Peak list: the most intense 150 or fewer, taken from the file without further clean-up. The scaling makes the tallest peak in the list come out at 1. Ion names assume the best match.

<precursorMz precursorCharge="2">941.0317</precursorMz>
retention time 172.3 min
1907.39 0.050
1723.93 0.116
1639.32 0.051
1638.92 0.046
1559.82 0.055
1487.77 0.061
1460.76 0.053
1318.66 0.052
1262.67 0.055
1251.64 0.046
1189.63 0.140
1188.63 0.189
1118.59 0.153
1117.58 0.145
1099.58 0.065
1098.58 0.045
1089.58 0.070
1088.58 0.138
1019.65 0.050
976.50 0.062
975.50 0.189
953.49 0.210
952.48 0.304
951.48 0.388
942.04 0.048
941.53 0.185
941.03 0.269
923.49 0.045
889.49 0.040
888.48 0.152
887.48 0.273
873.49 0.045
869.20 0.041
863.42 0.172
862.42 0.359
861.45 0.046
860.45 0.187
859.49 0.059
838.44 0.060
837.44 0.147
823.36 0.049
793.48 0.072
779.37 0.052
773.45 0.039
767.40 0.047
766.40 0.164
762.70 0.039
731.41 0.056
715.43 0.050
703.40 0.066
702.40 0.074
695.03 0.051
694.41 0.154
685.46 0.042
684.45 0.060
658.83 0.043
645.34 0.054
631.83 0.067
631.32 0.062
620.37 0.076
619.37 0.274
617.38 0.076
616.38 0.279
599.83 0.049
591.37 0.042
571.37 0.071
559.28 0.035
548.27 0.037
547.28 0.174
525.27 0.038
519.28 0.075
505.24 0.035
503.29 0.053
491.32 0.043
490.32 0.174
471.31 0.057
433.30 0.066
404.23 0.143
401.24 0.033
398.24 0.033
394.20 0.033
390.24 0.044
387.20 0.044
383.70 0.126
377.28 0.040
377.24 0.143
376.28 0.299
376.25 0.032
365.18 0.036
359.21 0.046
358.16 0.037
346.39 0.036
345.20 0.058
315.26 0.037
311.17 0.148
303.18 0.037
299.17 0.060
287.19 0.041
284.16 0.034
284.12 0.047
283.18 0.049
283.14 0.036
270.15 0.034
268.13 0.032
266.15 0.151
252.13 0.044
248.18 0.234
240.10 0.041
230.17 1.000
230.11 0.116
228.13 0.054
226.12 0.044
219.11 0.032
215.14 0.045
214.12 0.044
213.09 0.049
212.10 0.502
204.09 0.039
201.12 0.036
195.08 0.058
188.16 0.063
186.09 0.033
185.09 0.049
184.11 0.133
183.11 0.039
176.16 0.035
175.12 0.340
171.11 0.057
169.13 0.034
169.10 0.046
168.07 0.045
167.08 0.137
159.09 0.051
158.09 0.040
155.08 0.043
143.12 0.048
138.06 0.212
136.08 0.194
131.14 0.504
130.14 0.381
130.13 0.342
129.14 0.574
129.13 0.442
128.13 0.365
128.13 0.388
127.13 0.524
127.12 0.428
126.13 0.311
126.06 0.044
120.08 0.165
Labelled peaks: 376.28 y1 +K(tmt), 433.30 y2 +G, 694.41 y4 +FN, 793.48 y5 +V, 1019.65 y7 +LI, 287.19 b1 +(tmt)-G, 547.28 b3 +ME, 862.42 b6 +LSD, 975.50 b7 +L, 1088.58 b8 +I, 1487.77 b12-H2O, 390.24 a2, 519.28 a3, 941.03 p 2+, 120.08 F immonium, 230.17 whole tag, 126.13 reporter, 127.12 reporter, 127.13 reporter, 128.13 reporter, 128.13 reporter, 129.13 reporter, 129.14 reporter, 130.13 reporter, 130.14 reporter, 131.14 reporter, 377.28 y1 isotope, 863.42 b6 isotope, 941.53 p 2+ isotope, 942.04 p 2+ 2nd isotope, 976.50 b7 isotope, 1089.58 b8 isotope
Interpretation: (tmt)-GMELSDLIVFNGK(tmt) - 0.99
Calculated mass: 1880.0483 Da
Share of listed intensity explained: 44%
Cleavages seen: 8 of 12
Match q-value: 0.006
Source protein: Soluble calcium-activated nucleotidase 1 (CANT1, Q8WVQ1)
Taxon: Homo sapiens

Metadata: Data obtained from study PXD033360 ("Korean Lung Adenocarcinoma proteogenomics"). Species sampled: Homo sapiens. Conditions of this sample: material: lung tissue; clinical group: never-smoker lung adenocarcinoma without EGFR or ALK alteration; extract: tryptic peptides, high-pH reversed-phase fraction, global proteome; fraction: 12. The protein sample was treated with trypsin for digestion. Spectra from Q Exactive, fragmentation method HCD.